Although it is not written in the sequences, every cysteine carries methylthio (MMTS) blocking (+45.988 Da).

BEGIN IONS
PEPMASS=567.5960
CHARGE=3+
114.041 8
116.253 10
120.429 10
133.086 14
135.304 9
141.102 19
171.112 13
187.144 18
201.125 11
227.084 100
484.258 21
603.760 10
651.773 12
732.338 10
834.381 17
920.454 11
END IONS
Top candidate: LGLDPTQEDCVATHR
Match confidence: very likely
Mods: only the fixed ones; Monoisotopic mass: 1699.7658 Da; Error: +0.2 ppm; Intensity explained: 19%; Bond coverage: 4 of 14; Protein: Hexokinase-2 (HK2, P52789); Protein positions: 359-373; Protein's organism: Homo sapiens; Order taken from the database: L1-G2, L3-D4, P5-D9, C10-V11, A12-R15
Peak assignments:
171.112	b2
484.258	y4
651.773	y11++
732.338	y6

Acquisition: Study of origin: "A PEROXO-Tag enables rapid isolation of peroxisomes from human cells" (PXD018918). The sample was prepared from Homo sapiens. The sample: strain: HEK293T; material: whole-cell lysate; extract: none (whole-cell digest); pool: Control-PEROXO and HA-PEROXO cells combined, high pH fractionated. Digested with trypsin. Instrument used: Q Exactive HF-X.